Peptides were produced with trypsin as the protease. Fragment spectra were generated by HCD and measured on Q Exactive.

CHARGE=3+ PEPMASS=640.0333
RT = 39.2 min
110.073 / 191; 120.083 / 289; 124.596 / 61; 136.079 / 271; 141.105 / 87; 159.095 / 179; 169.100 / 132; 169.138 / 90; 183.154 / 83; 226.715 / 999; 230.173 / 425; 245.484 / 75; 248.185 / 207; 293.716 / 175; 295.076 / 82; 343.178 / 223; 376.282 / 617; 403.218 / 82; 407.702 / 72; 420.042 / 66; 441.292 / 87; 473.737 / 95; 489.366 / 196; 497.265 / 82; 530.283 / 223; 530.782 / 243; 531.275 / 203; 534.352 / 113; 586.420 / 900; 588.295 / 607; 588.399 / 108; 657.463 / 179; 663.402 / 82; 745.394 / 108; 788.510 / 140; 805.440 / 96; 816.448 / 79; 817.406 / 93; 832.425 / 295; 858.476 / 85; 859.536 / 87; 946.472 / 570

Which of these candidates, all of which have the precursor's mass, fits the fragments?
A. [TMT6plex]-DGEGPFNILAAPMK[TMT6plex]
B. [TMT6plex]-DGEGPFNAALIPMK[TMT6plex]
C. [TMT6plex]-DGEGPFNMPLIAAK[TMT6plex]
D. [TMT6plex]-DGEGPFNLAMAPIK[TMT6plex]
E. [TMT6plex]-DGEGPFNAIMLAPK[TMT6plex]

Choice D, [TMT6plex]-DGEGPFNLAMAPIK[TMT6plex].

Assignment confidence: near certain, 99%
Assignments: 376.282 = y1; 489.366 = y2; 586.420 = y3; 293.716 = y3^2; 657.463 = y4; 788.510 = y5; 859.536 = y6; 531.275 = b3; 588.295 = b4; 832.425 = b6; 946.472 = b7; 141.105 = int(AP-28); 169.100 = int(AP); 120.083 = imm. F; 230.173 = intact tag